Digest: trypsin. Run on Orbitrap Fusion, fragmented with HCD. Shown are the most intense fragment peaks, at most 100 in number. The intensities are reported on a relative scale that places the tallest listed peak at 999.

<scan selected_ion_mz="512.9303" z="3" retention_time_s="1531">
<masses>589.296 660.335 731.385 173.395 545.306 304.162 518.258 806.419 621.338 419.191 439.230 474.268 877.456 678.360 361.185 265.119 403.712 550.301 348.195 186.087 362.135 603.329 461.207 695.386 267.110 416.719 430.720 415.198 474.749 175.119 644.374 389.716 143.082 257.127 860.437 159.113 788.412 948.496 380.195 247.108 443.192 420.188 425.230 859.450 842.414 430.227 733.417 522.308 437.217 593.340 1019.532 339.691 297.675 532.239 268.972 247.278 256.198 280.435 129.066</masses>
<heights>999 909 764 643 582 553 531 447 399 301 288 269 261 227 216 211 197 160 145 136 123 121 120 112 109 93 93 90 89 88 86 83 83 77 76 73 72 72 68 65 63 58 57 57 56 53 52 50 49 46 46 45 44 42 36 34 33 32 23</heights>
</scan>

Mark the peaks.
589.296 [y5], 660.335 [y6], 304.162 [y2], 518.258 [y4], 806.419 [b8], 621.338 [b6], 419.191 [y3], 439.230 [b9++], 877.456 [b9], 678.360 [b7], 403.712 [b8++], 550.301 [b5], 186.087 [internal GQ], 603.329 [b6-H2O], 267.110 [b2], 430.720 [b9-NH3++], 474.749 [b10++], 175.119 [y1], 143.082 [internal AA], 257.127 [internal AGQ], 860.437 [b9-NH3], 788.412 [b8-H2O], 948.496 [b10], 380.195 [b3], 859.450 [b9-H2O], 430.227 [b9-H2O++], 522.308 [a5], 437.217 [b4], 593.340 [a6], 1019.532 [b11], 129.066 [internal AG]

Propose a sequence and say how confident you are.
- EHLGLAGQAAAVDER, probability 0.99

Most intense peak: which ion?
It is y5 at m/z 589.296: the last 5 residues (AVDER), charge 1+.